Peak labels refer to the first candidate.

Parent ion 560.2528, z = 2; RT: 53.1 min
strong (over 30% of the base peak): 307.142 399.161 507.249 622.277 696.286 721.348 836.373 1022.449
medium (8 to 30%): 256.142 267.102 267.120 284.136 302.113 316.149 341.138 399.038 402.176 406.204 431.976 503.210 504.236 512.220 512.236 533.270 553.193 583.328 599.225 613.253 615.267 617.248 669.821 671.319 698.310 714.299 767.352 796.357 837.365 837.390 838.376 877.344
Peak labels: y2 307.142, y3 406.204, y4 507.249, y5 622.277, y6 721.348, y7 836.373, y8 1022.449, b2 284.136, b3 399.161, b5 613.253, b6 714.299, y8-17^2 503.210, b6-18 696.286, a2 256.142, internal-VDT 316.149
Putative IDs:
* PWDVDTVC(+57.02)K - near certain
Modifications: carbamidomethylation on C8
Formula: C49H74N12O16S
Calculated mass: 1118.5066 Da
Precursor error: -13.9 ppm
Matched intensity: 63%
Bond coverage: 7 of 8
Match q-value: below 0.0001
Neutral mass: 1118.491 Da

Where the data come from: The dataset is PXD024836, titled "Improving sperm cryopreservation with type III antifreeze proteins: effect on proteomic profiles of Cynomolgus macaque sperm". Sample conditions: organism: Macaca fascicularis; material: sperm. Peptides were generated by digestion with trypsin. Measurements were performed with timsTOF Pro as the instrument.